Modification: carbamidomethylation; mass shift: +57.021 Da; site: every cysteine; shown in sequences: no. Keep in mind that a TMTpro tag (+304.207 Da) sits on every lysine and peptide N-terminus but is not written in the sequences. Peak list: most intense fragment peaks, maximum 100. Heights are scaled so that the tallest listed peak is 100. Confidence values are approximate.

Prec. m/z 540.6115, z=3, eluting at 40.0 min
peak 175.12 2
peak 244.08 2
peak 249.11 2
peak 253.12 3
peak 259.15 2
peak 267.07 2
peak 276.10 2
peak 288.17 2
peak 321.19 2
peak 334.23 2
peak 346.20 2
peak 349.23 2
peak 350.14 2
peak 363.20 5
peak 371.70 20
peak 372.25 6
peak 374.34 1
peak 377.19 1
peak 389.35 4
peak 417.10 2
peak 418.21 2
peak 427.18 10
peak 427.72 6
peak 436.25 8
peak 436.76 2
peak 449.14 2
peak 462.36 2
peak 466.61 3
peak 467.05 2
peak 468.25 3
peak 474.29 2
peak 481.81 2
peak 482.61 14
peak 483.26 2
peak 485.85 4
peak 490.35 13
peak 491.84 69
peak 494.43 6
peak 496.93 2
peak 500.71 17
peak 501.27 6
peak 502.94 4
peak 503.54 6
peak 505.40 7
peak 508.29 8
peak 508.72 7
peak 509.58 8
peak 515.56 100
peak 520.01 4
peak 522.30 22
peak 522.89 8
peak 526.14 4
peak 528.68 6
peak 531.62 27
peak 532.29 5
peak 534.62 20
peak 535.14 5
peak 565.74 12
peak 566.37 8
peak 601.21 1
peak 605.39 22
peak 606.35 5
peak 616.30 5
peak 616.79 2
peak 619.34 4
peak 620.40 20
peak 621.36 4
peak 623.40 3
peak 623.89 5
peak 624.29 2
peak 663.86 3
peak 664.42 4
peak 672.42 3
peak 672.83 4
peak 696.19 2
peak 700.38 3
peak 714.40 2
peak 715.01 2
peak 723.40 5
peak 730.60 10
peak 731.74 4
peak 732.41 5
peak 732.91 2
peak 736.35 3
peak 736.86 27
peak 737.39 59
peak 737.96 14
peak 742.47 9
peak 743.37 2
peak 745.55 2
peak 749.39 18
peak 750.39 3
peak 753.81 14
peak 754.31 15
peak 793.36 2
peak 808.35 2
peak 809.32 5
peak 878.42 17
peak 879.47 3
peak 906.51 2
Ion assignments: 175.12 [y1], 389.35 [y3], 490.35 [y4], 605.39 [y5], 742.47 [y6], 371.70 [y6++], 436.25 [y7++], 500.71 [y8++], 505.40 [b2], 620.40 [b3], 749.39 [b4], 878.42 [b5], 508.29 [b6++], 565.74 [b7++], 616.30 [b8++], 672.83 [b9++], 723.40 [b10++], 259.15 [y2-NH3], 491.84 [y8-H2O++], 534.62 [precursor-H2O+++], 606.35 [y5 iso1], 621.36 [b3 iso1], 743.37 [y6 iso1], 750.39 [b4 iso1], 879.47 [b5 iso1]
Peptide: TVDEEHDTITR
Confidence: 0.99
Formula: C61[13C]7H111N17[15N]2O26
Bond coverage: 9 of 10
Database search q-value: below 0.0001
Protein: Uncharacterized protein (KY5_0716, A0A291Q2N8)
Residues: 1062-1072
Order not shown by the fragments: T1-V2

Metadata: Species sampled: Streptomyces formicae. Conditions of this sample: material: whole-cell biomass; medium: SFM agar; time: 5 days growth. Enzyme used for proteolysis: trypsin. Acquisition: CID on Orbitrap Eclipse. Fragments were measured at unit resolution, so match them within 0.5 m/z.